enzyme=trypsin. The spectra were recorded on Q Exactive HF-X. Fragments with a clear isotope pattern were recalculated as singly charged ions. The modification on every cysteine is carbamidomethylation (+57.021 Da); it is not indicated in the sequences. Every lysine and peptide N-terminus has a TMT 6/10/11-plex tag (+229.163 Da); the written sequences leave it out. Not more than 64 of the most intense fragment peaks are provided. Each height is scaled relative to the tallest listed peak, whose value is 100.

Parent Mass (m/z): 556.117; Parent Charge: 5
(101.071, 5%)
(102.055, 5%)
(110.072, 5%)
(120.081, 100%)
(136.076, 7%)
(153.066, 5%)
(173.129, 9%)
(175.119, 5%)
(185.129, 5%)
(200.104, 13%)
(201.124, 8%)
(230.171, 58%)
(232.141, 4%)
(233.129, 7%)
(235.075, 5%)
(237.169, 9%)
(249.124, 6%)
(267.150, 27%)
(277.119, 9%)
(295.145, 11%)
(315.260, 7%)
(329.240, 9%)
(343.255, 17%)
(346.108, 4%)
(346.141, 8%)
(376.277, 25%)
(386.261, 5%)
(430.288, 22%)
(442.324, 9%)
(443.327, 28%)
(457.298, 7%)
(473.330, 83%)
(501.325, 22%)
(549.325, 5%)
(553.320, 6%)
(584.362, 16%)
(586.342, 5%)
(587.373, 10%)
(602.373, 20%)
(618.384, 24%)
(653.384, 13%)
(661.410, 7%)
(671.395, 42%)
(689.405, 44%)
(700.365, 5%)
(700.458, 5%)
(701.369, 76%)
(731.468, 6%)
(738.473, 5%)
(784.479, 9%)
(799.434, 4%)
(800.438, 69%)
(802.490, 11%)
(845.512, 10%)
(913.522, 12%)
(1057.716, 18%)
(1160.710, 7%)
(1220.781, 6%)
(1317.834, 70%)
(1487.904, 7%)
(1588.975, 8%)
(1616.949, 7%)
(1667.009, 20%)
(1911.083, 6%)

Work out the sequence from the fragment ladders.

For the precursor at m/z 556.117 in charge state 5+, the neutral mass is 2775.549 Da.

y ladder, read from the C-terminal end, beginning with water plus a proton (19.018):
y1 376.277: +357.259 = K(+229.16)
y2 473.330: +97.053 = P
y3 587.373: +114.043 = N
y4 700.458: +113.085 = L/I
y5 1057.716: +357.258 = K(+229.16)
y6 1220.781: +163.065 = Y
y7 1317.834: +97.053 = P
Going from the last y ion to the whole peptide (MH+): 1458.72 = an unresolved gap

Beginning at a proton (1.007), read the b ions from the N-terminus:
b1 343.255: +342.248 = L/I with the terminal +229.16
b2 430.288: +87.033 = S
b3 501.325: +71.037 = A
b4 602.373: +101.048 = T
b5 689.405: +87.032 = S
b6 802.490: +113.085 = L/I

Between the cleavages of b 802.490 and y 1317.834, by the precursor mass: 657.24 = an unresolved gap

That gives LSATSL<657.24>PYKLNPK; these steps do not settle the rest. Mass does not tell L from I, so L stands for either.

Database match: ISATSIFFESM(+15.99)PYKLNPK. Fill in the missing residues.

657.24 = FFESM(+15.99) (calculated 657.247)
The whole peptide comes to 2775.549 Da, against 2775.549 measured.

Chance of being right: 99%
Peak labels: 376.277 = y1, 473.330 = y2, 237.169 = y2(2+), 587.373 = y3, 700.458 = y4, 1057.716 = y5, 1220.781 = y6, 1317.834 = y7, 343.255 = b1, 430.288 = b2, 501.325 = b3, 602.373 = b4, 689.405 = b5, 802.490 = b6, 1487.904 = y9-CH4SO, 1616.949 = y10-CH4SO, 1911.083 = y12-CH4SO, 584.362 = b4-H2O, 671.395 = b5-H2O, 784.479 = b6-H2O, 315.260 = a1, 661.410 = a5, 173.129 = internal SI-CO, 201.124 = internal SI, 235.075 = internal SM(+15.99), 249.124 = internal FE-CO, 267.150 = internal FF-CO, 277.119 = internal FE, 295.145 = internal FF, 618.384 = internal PYK, 731.468 = internal PYKL, 845.512 = internal PYKLN, 102.055 = imm E, 120.081 = imm F, 136.076 = imm Y, 230.171 = tag ion